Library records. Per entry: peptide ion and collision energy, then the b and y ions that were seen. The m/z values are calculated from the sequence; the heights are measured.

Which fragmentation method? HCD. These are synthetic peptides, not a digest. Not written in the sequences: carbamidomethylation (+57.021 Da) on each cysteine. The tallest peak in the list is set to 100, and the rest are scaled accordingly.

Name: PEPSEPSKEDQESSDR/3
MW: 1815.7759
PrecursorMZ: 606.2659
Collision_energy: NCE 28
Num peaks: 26
175.12 2 y1
227.10 35 b2
297.13 1 y5++
324.16 1 b3
377.18 1 y3
411.19 1 b4
464.21 3 y4
491.23 1 b9++
540.23 2 b5
547.24 1 y9++
548.74 1 b10++
590.76 1 y10++
593.25 1 y5
639.28 14 y11++
677.29 1 b12++
703.81 3 y12++
721.31 2 y6
724.31 1 b7
747.32 6 y13++
795.85 100 y14++
821.84 1 b15++
836.34 1 y7
860.37 3 y15++
965.38 1 y8
1093.48 1 y9
1277.56 2 y11

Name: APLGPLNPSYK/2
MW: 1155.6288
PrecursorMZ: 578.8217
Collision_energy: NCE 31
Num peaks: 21
147.11 5 y1
169.10 35 b2
282.18 10 b3
310.18 5 y2
339.20 16 b4
397.21 1 y3
409.72 10 y7++
438.23 5 y8++
494.26 29 y4
494.78 3 y9++
543.30 57 y10++
549.34 1 b6
608.30 10 y5
663.38 4 b7
721.39 3 y6
818.44 40 y7
847.47 2 b9
875.46 100 y8
988.55 49 y9
1010.53 1 b10
1085.60 3 y10

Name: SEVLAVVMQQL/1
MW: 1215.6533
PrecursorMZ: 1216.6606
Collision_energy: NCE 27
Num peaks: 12
260.16 11 y2
316.15 16 b3
388.22 10 y3
429.23 10 b4
500.27 61 b5
519.26 9 y4
599.34 100 b6
618.33 13 y5
698.41 61 b7
829.45 18 b8
957.51 11 b9
1085.57 17 b10

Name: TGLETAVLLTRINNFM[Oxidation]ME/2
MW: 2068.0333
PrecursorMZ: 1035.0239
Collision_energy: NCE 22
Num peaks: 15
279.10 33 y2
401.20 28 b4
426.14 74 y3
573.20 43 y4
573.29 39 b6
672.36 42 b7
785.44 52 b8
801.29 39 y6
822.46 34 b15++
1070.48 38 y8
1155.67 73 b11
1171.52 66 y9
1268.76 100 b12
1284.61 75 y10
1397.69 96 y11

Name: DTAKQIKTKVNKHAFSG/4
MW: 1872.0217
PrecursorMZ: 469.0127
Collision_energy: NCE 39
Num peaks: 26
163.07 100 y2
217.08 34 b2
288.12 2 b3
296.17 2 b8+++
310.14 7 y3
393.23 2 b7++
416.21 12 b4
443.75 3 b8++
486.61 3 y13+++
507.80 3 b9++
518.24 11 y5
521.97 4 b14+++
529.31 6 y14+++
544.27 21 b5
544.80 5 y10++
557.33 5 b10++
608.84 7 y11++
614.36 3 b11++
646.33 4 y6
657.36 12 b6
665.39 5 y12++
678.40 8 b12++
760.37 6 y7
859.44 6 y8
987.54 3 y9
1088.58 3 y10

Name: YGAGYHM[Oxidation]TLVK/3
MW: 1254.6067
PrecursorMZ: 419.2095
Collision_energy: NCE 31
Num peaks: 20
147.11 100 y1
221.09 35 b2
246.18 45 y2
292.13 3 b3
349.15 5 b4
359.27 9 y3
372.71 28 y6++
398.66 3 b7++
454.24 12 y7++
460.31 19 y4
482.75 27 y8++
512.21 3 b5
518.27 16 y9++
546.78 33 y10++
607.35 22 y5
649.27 2 b6
744.41 30 y6
897.36 3 b8
907.47 4 y7
964.49 7 y8

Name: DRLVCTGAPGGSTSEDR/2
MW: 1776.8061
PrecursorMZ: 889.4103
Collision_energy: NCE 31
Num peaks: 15
175.12 35 y1
272.14 2 b2
290.15 19 y2
484.29 2 b4
644.32 2 b5
745.37 2 b6
831.90 100 y16++
873.42 19 b8
905.40 24 y9
1033.45 8 y11
1134.50 6 y12
1171.55 2 b12
1294.53 6 y13
1488.67 8 b15
1603.70 12 b16